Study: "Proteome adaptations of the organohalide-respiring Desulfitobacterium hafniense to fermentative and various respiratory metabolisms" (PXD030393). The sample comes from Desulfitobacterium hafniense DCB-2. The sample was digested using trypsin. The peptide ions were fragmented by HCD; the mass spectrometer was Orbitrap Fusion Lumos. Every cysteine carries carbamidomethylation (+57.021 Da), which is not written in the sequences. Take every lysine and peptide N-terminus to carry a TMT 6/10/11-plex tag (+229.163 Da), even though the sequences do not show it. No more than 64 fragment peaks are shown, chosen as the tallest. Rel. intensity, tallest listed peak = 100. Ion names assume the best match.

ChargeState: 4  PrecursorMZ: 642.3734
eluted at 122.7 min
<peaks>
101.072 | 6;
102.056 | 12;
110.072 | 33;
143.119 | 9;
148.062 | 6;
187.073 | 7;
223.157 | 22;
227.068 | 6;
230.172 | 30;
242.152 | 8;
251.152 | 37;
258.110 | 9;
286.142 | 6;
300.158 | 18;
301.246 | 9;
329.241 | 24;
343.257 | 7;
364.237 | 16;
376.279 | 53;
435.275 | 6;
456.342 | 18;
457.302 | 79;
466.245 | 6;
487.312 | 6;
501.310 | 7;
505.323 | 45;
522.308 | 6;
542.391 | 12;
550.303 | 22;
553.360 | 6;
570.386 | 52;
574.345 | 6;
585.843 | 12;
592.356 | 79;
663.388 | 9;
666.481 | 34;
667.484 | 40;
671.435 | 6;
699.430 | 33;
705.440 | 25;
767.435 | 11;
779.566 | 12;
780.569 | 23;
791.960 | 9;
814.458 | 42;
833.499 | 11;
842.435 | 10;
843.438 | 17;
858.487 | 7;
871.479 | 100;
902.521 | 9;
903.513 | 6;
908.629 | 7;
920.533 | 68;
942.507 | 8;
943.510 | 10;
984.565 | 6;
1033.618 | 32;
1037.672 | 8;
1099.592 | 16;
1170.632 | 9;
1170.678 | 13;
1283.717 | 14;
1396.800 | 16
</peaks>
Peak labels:
y1+ +K	376.279
y2+ +E	505.323
y3+ +S	592.356
y4+ +L	705.440
y5+ +Q	833.499
y6+ +S	920.533
y7+ +I	1033.618
y8+ +H	1170.678
y8++	585.843
y12++	791.960
b1+ +V	329.241
b2+ +Q	457.302
b3+ +L	570.386
b4+ +E	699.430
b5+ +D	814.458
b6+ +G	871.479
b7+ +I	984.565
b8+ +D	1099.592
b9+ +A	1170.632
b10+ +L	1283.717
b11+ +I	1396.800
b12++ +H	767.435
y2-H2O+	487.312
y3-H2O+	574.345
y6-H2O+	902.521
y6-NH3+	903.513
b3-NH3+	553.360
b14-H2O++	858.487
a1+	301.246
a3+	542.391
a4+	671.435
int. DA	187.073
int. IH-CO	223.157
int. QL	242.152
int. IH	251.152
int. DGI	286.142
int. IDA	300.158
int. LIH	364.237
int. ALIH	435.275
int. HISQ	466.245
Imm-Q	101.072
Imm-E	102.056
Imm-H	110.072
intact tag	230.172
Assignment: VQLEDGIDALIHISQLSEK 0.99
Mods: only the fixed ones; Formula: C108[13C]8H194N26[15N]2O36; Theoretical neutral mass: 2565.4420 Da; Error: +8.8 ppm; Intensity explained: 79%; Bond coverage: 18 of 18; Protein: 4-hydroxy-3-methylbut-2-enyl diphosphate reductase (ispH, B8G2Q3); Taxon: Desulfitobacterium hafniense; Neutral mass: 2565.464 Da; Termini: one end was not made by the enzyme